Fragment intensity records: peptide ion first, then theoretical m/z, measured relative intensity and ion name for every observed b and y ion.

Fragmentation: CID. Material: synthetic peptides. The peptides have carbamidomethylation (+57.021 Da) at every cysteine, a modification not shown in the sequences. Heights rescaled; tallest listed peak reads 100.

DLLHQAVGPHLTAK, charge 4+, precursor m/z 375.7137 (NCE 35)
147.1128;1 y1
190.4517;1 y5+++
216.6445;1 y4++
218.1499;1 y2
222.8026;1 y6+++
229.1183;7 b2
240.1343;1 b4++
241.8098;1 y7+++
285.1739;1 y5++
298.5116;1 y9+++
304.1635;1 b5++
319.1976;1 y3
333.7003;1 y6++
339.6821;1 b6++
341.1978;1 y10+++
342.2024;1 b3
356.8577;1 b10+++
362.2110;6 y7++
386.8841;8 y11+++
389.2163;1 b7++
394.5524;1 b11+++
411.7452;2 y8++
417.7271;1 b8++
424.5788;100 y12+++
428.2349;1 b12+++
432.2816;1 y4
447.2638;1 y9++
451.9140;1 b13+++
462.2735;1 y13+++
466.2534;1 b9++
479.2613;1 b4
511.2931;1 y10++
534.7829;1 b10++
569.3406;1 y5
579.8226;1 y11++
591.3250;1 b11++
607.3198;1 b5
636.3646;1 y12++
641.8488;1 b12++
666.3933;1 y6
677.3673;1 b13++
678.3569;1 b6
723.4148;1 y7
822.4832;1 y8

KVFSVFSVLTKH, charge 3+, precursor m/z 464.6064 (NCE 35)
156.0768;33 y1
188.1232;1 b3++
193.1133;1 y3++
228.1707;2 b2
249.6554;14 y4++
281.1734;1 b5++
284.1717;5 y2
299.1896;14 y5++
342.7056;31 y6++
354.7076;2 b6++
375.2391;4 b3
385.2194;37 y3
398.2236;6 b7++
416.2398;29 y7++
462.2711;1 b4
465.7740;1 y8++
498.3035;67 y4
504.2999;1 b9++
509.2900;12 y9++
554.8237;2 b10++
561.3395;35 b5
582.8242;90 y10++
597.3719;19 y5
618.8712;4 b11++
632.3585;100 y11++
684.4039;31 y6
708.4079;16 b6
795.4399;17 b7
831.4723;6 y7
894.5084;13 b8
930.5407;1 y8
1007.5924;3 b9
1017.5728;2 y9
1108.6401;7 b10
1164.6411;1 y10

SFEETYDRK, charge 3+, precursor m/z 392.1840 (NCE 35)
147.1128;1 y1
152.1106;1 y2++
209.6241;1 y3++
235.1077;11 b2
291.1557;1 y4++
303.2139;2 y2
341.6796;3 y5++
364.1503;1 b3
406.2009;3 y6++
418.2408;1 y3
470.7222;100 y7++
493.1929;1 b4
514.7196;1 b8++
544.2563;8 y8++
581.3042;1 y4
594.2406;1 b5
682.3519;1 y5
757.3039;1 b6
811.3945;1 y6
872.3309;1 b7
940.4371;1 y7

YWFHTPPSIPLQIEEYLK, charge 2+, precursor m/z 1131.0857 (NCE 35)
350.1499;1 b2
423.2602;1 y3
497.2183;1 b3
552.3028;2 y4
634.2772;4 b4
670.3453;1 b11++
681.3454;2 y5
715.4005;1 y12++
735.3250;42 b5
763.9269;2 y13++
790.9166;1 b13++
794.4294;2 y6
814.4507;1 y14++
832.3777;1 b6
855.4379;1 b14++
882.9802;4 y15++
919.9592;1 b15++
922.4880;1 y7
956.5144;4 y16++
1001.4909;2 b16++
1016.4625;1 b8
1035.5721;2 y8
1049.5541;4 y17++
1058.0330;4 b17++
1132.6249;1 y9
1226.5994;1 b10
1245.7089;2 y10
1332.7410;3 y11
1339.6833;1 b11
1429.7937;4 y12
1467.7419;2 b12
1526.8464;100 y13
1580.8260;2 b13
1627.8942;10 y14
1709.8687;2 b14
1764.9530;1 y15
1838.9113;1 b15

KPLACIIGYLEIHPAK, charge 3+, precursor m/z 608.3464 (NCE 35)
218.1499;2 y2
226.1550;3 b2
283.1765;2 y5++
285.6570;1 b5++
315.2027;28 y3
339.2391;5 b3
342.1991;2 b6++
398.7411;2 b7++
404.2398;12 y7++
410.2762;6 b4
427.2519;4 b8++
452.2616;20 y4
485.7715;15 y8++
508.7835;8 b9++
514.2822;23 y9++
565.3256;51 b10++
565.3456;51 y5
570.3068;16 b5
627.3663;2 y11++
629.8469;5 b11++
683.3909;27 b6
686.3889;3 b12++
694.3882;58 y6
707.3816;5 y12++
742.9001;8 y13++
754.9183;61 b13++
796.4750;13 b7
799.4421;12 y14++
803.4447;3 b14++
807.4723;34 y7
838.9633;14 b15++
847.9686;100 y15++
853.4964;16 b8
970.5356;9 y8
1016.5598;17 b9
1027.5571;39 y9
1129.6438;2 b10
1140.6411;4 y10
1253.7252;1 y11
1258.6864;4 b11
1371.7705;4 b12
1413.7559;1 y12

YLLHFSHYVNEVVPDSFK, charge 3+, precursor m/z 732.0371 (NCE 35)
248.6237;1 y4++
264.1525;1 b4++
277.1547;7 b2
294.1812;1 y2
297.1501;2 y5++
381.2027;12 b6++
381.2133;12 y3
390.2387;3 b3
396.2185;1 y7++
449.7321;12 b7++
496.2402;2 y4
517.7613;13 y9++
527.2977;7 b4
531.2638;33 b8++
567.2955;21 y10++
580.7980;53 b9++
593.2930;59 y5
637.8195;31 b10++
674.3661;9 b5
692.3614;49 y6
702.3408;100 b11++
717.3566;6 y12++
751.8750;59 b12++
760.8726;6 y13++
761.3981;6 b6
791.4298;40 y7
801.4092;43 b13++
834.4069;14 y14++
849.9355;1 b14++
898.4570;13 b7
902.9363;17 y15++
920.4724;15 y8
950.9650;5 b16++
959.4783;27 y16++
1016.0204;3 y17++
1024.4993;2 b17++
1034.5153;50 y9
1061.5204;7 b8
1133.5837;11 y10
1160.5887;12 b9
1274.6317;1 b10
1296.6471;2 y11
1403.6743;1 b11
1433.7059;1 y12
1502.7427;1 b12
1520.7380;1 y13
1601.8110;2 b13
1667.8064;1 y14

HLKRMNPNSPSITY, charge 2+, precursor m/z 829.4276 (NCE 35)
251.1503;5 b2
283.1288;1 y2
379.2452;1 b3
396.2129;1 y3
439.2449;1 b7++
496.2664;5 b8++
535.3463;12 b4
580.2977;20 y5
588.3088;3 b10++
631.8248;13 b11++
640.3086;3 y11++
666.3868;26 b5
667.3297;8 y6
688.3668;62 b12++
704.3561;7 y12++
738.8906;100 b13++
760.8981;17 y13++
780.4297;62 b6
781.3727;10 y7
877.4825;3 b7
878.4254;36 y8
991.5255;16 b8
992.4683;8 y9
1078.5575;20 b9
1123.5088;6 y10
1175.6102;2 b10
1262.6422;1 b11
1279.6100;8 y11
1375.7263;3 b12
1407.7050;16 y12